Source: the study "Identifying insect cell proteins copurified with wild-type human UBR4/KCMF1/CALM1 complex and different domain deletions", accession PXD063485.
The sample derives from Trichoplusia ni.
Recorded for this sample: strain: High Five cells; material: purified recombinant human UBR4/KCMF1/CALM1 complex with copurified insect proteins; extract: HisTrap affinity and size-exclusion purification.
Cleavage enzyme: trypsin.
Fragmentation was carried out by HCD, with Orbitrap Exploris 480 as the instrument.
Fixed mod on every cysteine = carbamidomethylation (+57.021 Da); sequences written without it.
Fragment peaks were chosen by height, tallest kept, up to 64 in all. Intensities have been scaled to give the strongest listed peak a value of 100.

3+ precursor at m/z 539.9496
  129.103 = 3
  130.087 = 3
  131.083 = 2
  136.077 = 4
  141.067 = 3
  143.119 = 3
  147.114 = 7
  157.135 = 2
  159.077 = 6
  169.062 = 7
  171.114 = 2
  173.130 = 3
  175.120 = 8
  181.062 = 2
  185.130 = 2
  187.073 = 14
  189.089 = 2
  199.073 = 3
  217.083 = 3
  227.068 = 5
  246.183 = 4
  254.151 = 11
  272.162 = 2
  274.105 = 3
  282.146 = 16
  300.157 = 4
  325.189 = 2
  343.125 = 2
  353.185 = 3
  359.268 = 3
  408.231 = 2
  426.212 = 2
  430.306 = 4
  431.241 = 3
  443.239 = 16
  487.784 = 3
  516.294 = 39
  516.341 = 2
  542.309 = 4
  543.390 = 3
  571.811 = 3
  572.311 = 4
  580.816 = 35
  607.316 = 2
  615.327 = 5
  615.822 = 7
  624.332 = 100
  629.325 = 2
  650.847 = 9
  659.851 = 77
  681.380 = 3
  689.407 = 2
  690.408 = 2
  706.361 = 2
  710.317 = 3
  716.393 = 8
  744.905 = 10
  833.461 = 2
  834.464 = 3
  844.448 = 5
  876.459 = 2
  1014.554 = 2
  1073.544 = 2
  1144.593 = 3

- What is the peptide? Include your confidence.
  EGLASEGLYRVPGNR (prob. 99%)

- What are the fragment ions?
  m/z 136.077: immonium Y
m/z 143.119: int GL-CO
m/z 157.135: int LA-CO
m/z 159.077: a2+
m/z 169.062: b2-H2O+
m/z 171.114: int GL
m/z 175.120: y1+
m/z 185.130: int LA
m/z 187.073: b2+
m/z 189.089: int SE-CO
m/z 199.073: int SE-H2O
m/z 217.083: int SE
m/z 254.151: int VPG
m/z 272.162: a3+
m/z 274.105: int SEG
m/z 282.146: b3-H2O+
m/z 300.157: b3+
m/z 353.185: b4-H2O+
m/z 426.212: y4-NH3+
m/z 431.241: y7++
m/z 443.239: y4+
m/z 487.784: y8++
m/z 516.294: y9++
m/z 542.309: y5+
m/z 571.811: y10-H2O++
m/z 572.311: y10-H2O++ M+1
m/z 580.816: y10++
m/z 615.327: y11-H2O++
m/z 615.822: y11-NH3++
m/z 624.332: y11++
m/z 650.847: y12-H2O++
m/z 659.851: y12++
m/z 681.380: y6-NH3+
m/z 716.393: y13++
m/z 744.905: y14++
m/z 844.448: y7-NH3+
m/z 1014.554: y9-NH3+

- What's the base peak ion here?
  The annotation at m/z 624.332 is y11++, which stands for the last 11 residues (SEGLYRVPGNR), charge 2+.

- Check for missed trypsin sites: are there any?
  Total missed: 1 (after R10).